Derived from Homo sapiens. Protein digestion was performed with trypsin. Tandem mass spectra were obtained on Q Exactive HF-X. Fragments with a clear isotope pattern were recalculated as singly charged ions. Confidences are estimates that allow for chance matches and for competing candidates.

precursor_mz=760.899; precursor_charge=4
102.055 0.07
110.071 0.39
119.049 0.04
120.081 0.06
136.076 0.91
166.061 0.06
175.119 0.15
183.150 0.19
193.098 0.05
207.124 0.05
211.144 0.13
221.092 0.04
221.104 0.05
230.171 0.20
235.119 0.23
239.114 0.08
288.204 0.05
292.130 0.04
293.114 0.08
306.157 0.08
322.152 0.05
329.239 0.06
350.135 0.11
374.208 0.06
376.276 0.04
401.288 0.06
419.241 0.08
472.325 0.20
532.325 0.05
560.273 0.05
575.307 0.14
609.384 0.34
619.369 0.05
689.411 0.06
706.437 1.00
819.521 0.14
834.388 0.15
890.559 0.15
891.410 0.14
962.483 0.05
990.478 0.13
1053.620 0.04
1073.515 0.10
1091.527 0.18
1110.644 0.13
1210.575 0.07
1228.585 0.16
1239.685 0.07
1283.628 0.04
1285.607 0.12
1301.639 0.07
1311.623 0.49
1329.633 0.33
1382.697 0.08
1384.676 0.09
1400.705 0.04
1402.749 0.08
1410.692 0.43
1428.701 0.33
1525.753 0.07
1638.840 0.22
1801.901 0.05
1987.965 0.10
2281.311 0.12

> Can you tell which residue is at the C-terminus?
Arginine, R.

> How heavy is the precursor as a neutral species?
Multiplying (m/z − 1.00728) by 4 gives a neutral mass of 3039.567 Da.

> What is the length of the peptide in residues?
26 residues long.

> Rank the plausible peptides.
#1 [TMT6plex]-VMDSGDGVTHTVPIYEGYALPHAILR	confident, 99%

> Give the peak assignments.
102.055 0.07 imm E
110.071 0.39 imm H
119.049 0.04 n/a
120.081 0.06 n/a
136.076 0.91 imm Y
166.061 0.06 n/a
175.119 0.15 y1
183.150 0.19 internal-PI-CO
193.098 0.05 internal-GY-CO
207.124 0.05 internal-PH-CO
211.144 0.13 internal-PI
221.092 0.04 internal-GY
221.104 0.05 internal-TH-H2O
230.171 0.20 tag ion
235.119 0.23 internal-PH
239.114 0.08 internal-TH
288.204 0.05 y2
292.130 0.04 internal-GYA
293.114 0.08 internal-YE
306.157 0.08 internal-PHA
322.152 0.05 n/a
329.239 0.06 b1
350.135 0.11 internal-YEG
374.208 0.06 internal-PIY
376.276 0.04 n/a
401.288 0.06 y3
419.241 0.08 internal-ALPH
472.325 0.20 y4
532.325 0.05 internal-PHAIL
560.273 0.05 internal-PIYEG
575.307 0.14 b3
609.384 0.34 y5
619.369 0.05 n/a
689.411 0.06 y6-NH3
706.437 1.00 y6
819.521 0.14 y7
834.388 0.15 b6
890.559 0.15 y8
891.410 0.14 b7
962.483 0.05 a8
990.478 0.13 b8
1053.620 0.04 y9
1073.515 0.10 b9-H2O
1091.527 0.18 b9
1110.644 0.13 y10
1210.575 0.07 b10-H2O
1228.585 0.16 b10
1239.685 0.07 y11
1283.628 0.04 n/a
1285.607 0.12 n/a
1301.639 0.07 a11
1311.623 0.49 b11-H2O
1329.633 0.33 b11
1382.697 0.08 n/a
1384.676 0.09 n/a
1400.705 0.04 a12
1402.749 0.08 y12
1410.692 0.43 b12-H2O
1428.701 0.33 b12
1525.753 0.07 b13
1638.840 0.22 b14
1801.901 0.05 b15
1987.965 0.10 b17
2281.311 0.12 n/a

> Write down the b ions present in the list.
b1, b3, b6, b7, b8, b9, b10, b11, b12, b13, b14, b15 and b17.